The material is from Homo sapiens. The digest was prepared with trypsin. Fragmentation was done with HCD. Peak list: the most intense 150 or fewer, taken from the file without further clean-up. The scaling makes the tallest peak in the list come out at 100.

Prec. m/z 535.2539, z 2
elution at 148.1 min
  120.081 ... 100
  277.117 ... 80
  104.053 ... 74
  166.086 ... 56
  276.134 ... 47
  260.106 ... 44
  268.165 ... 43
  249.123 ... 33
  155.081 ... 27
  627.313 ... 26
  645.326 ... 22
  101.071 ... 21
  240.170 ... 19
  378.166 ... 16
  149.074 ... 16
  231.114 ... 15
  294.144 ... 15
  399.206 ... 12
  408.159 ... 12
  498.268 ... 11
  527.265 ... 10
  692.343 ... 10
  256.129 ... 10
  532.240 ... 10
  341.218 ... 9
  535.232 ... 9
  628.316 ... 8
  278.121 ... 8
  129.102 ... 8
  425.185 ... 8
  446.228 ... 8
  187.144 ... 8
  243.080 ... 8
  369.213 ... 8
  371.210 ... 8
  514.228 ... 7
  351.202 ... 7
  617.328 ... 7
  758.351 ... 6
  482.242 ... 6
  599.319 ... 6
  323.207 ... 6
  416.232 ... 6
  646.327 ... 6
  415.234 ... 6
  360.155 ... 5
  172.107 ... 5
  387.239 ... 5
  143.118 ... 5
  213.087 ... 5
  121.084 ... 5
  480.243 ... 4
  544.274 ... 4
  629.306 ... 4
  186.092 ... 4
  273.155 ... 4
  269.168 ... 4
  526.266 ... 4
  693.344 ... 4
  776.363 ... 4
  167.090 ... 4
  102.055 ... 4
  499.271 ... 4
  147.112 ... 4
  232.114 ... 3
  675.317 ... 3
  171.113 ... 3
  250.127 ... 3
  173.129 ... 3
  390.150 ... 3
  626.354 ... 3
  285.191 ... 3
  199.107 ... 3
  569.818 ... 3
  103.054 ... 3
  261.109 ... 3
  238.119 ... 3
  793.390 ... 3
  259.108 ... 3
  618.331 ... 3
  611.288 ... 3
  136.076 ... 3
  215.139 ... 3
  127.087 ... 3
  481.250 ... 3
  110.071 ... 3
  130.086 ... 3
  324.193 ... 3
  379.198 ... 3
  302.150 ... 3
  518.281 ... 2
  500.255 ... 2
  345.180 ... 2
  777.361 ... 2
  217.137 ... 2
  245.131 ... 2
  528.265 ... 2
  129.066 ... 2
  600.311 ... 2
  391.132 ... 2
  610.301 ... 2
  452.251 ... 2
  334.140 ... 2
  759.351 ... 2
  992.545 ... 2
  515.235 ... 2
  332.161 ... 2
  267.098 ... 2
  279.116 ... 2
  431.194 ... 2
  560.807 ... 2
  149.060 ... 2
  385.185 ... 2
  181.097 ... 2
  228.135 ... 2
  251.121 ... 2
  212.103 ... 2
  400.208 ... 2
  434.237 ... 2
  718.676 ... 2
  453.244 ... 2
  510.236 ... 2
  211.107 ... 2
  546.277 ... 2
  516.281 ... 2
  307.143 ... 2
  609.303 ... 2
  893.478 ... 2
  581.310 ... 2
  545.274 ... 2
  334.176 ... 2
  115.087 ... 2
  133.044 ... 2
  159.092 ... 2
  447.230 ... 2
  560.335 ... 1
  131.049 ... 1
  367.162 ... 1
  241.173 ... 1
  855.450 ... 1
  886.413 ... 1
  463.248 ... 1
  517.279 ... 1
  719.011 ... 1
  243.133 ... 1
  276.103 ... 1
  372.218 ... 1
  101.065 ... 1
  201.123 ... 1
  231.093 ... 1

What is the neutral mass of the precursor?
1068.493 Da, found by subtracting 1.00728 from the m/z and multiplying the difference by 2.

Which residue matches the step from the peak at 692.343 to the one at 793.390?
The observed gap, 101.047, agrees with the residue mass of threonine (T), 101.048.

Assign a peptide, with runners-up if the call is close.
FETPGIMQF
Confidence: almost certain

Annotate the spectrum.
101.071  imm(Q)
102.055  imm(E)
104.053  imm(M)
120.081  imm(F)
121.084  imm(F) 13C
127.087  int. PG-CO
143.118  int. GI-CO
155.081  int. PG
166.086  y(1)
167.090  y(1) 13C
171.113  int. GI
181.097  int. TP-H2O
199.107  int. TP
217.137  int. IM-CO
238.119  int. TPG-H2O
245.131  int. IM
249.123  a(2)
250.127  a(2) 13C
256.129  int. TPG
259.108  b(2)-H2O
260.106  int. MQ
261.109  int. MQ 13C
268.165  int. PGI
269.168  int. PGI 13C
276.134  y(2)-H2O
277.117  b(2)
278.121  b(2) 13C
294.144  y(2)
360.155  b(3)-H2O
369.213  int. TPGI
378.166  b(3)
399.206  int. PGIM
400.208  int. PGIM 13C
408.159  y(3)-NH3
425.185  y(3)
514.228  b(5)-H2O
515.235  b(5)-H2O 13C
527.265  int. PGIMQ
528.265  int. PGIMQ 13C
532.240  b(5)
617.328  a(6)
618.331  a(6) 13C
627.313  b(6)-H2O
628.316  b(6)-H2O 13C
645.326  b(6)
646.327  b(6) 13C
675.317  y(6)-NH3
692.343  y(6)
693.344  y(6) 13C
758.351  b(7)-H2O
759.351  b(7)-H2O 13C
776.363  b(7)
777.361  b(7) 13C
793.390  y(7)
886.413  b(8)-H2O

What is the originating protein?
2-oxoglutarate dehydrogenase complex component E1 (OGDH, Q02218), residues 238 to 246.

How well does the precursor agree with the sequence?
Error in ppm: -1.7 (calculated m/z 535.2548).

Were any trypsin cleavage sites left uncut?
No missed cleavages.

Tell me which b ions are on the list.
b2, b3, b5, b6 and b7.